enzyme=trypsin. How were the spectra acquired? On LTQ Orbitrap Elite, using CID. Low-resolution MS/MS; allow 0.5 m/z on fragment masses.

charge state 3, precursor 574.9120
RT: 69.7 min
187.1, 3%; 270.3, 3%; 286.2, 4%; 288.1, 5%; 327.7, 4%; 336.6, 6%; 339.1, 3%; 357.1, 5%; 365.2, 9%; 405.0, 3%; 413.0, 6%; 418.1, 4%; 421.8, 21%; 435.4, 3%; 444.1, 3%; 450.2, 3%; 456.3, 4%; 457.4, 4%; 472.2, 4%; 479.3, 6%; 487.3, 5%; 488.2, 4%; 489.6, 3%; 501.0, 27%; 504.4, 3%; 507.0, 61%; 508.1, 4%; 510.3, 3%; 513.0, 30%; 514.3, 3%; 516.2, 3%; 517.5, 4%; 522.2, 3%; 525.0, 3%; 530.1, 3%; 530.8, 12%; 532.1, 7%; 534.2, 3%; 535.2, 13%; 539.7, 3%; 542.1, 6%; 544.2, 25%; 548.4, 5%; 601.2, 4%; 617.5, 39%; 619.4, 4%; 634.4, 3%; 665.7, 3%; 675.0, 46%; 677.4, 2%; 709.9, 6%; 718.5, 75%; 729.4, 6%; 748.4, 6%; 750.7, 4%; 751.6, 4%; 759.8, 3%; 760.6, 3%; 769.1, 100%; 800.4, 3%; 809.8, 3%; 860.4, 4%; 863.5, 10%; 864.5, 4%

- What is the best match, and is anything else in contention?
  * DATSDFEDIGHSDSAR (very strong)

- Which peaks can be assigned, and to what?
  {"b2": 187.1, "b3": 288.1, "y7^2": 365.2, "y8^2": 421.8, "y14-H2O^3": 507.0, "y14^3": 513.0, "y15-H2O^3": 530.8, "y5": 535.2, "y10^2": 544.2, "y11^2": 617.5, "y12^2": 675.0, "y13^2": 718.5, "y7": 729.4, "y14^2": 769.1}

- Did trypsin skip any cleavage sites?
  Missed cleavages: none.